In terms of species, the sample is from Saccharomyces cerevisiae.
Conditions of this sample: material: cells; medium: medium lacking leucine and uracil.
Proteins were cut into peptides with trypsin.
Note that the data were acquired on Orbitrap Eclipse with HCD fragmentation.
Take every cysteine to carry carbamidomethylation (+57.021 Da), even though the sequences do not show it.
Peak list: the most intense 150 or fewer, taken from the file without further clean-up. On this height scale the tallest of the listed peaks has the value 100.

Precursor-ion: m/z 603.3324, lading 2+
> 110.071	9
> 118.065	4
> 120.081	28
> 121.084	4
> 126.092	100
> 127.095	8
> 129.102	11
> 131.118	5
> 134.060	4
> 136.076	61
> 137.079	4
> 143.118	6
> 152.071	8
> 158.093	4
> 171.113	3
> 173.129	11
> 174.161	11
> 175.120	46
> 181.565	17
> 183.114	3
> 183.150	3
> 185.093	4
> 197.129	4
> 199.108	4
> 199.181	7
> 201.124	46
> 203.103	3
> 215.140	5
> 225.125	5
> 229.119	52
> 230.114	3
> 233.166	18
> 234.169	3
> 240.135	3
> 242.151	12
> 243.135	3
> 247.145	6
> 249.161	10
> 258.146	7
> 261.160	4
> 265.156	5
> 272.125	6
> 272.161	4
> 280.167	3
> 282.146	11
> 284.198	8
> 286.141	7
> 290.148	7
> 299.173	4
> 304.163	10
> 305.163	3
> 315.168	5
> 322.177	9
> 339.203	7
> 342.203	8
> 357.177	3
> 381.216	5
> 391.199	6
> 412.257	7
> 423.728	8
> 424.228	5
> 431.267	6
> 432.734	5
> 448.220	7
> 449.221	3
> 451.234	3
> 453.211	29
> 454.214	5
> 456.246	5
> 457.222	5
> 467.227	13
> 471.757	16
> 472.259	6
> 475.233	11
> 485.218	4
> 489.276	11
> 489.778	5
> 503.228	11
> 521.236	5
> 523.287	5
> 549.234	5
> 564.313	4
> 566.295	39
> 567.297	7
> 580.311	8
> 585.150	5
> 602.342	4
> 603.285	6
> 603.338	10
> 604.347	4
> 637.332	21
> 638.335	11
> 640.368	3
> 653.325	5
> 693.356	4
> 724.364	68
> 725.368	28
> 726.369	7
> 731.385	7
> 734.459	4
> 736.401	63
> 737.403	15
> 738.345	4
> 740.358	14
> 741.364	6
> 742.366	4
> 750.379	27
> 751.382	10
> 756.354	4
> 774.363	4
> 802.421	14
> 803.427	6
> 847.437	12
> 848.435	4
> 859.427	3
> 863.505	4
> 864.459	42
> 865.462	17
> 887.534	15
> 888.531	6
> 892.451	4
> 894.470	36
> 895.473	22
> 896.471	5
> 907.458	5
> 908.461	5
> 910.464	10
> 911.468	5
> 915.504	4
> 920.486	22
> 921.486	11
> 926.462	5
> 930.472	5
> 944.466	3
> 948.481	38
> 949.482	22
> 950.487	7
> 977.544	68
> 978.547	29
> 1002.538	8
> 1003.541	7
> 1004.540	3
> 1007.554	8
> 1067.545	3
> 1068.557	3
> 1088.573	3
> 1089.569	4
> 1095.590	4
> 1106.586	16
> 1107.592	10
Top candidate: VELQK[+42.0106]IYDR [0.99]
Chemical formula: C54H88N14O17
Calculated monoisotopic mass: 1204.6452 Da
Mass error: +4.2 ppm
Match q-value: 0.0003
Protein: Structural maintenance of chromosomes protein 4 (SMC4, Q12267)
Location: 135-143
Precursor neutral mass: 1204.650 Da
Fragment matches:
126.092,imm K(ac)-NH3
127.095,imm K(ac)-NH3 iso1
136.076,imm Y
137.079,imm Y iso1
143.118,imm K(ac)
158.093,y1-NH3
175.120,y1
201.124,a2
229.119,b2
290.148,y2
342.203,b3
412.257,int. LQK[+42.0106]
423.728,y6-H2O(2+)
424.228,y6-H2O(2+) iso1
432.734,y6(2+)
453.211,y3
454.214,y3 iso1
489.276,y7(2+)
489.778,y7(2+) iso1
566.295,y4
567.297,y4 iso1
640.368,b5
736.401,y5
737.403,y5 iso1
847.437,y6-NH3
848.435,y6-NH3 iso1
864.459,y6
865.462,y6 iso1
977.544,y7
978.547,y7 iso1
1088.573,y8-H2O
1089.569,y8-NH3
1106.586,y8
1107.592,y8 iso1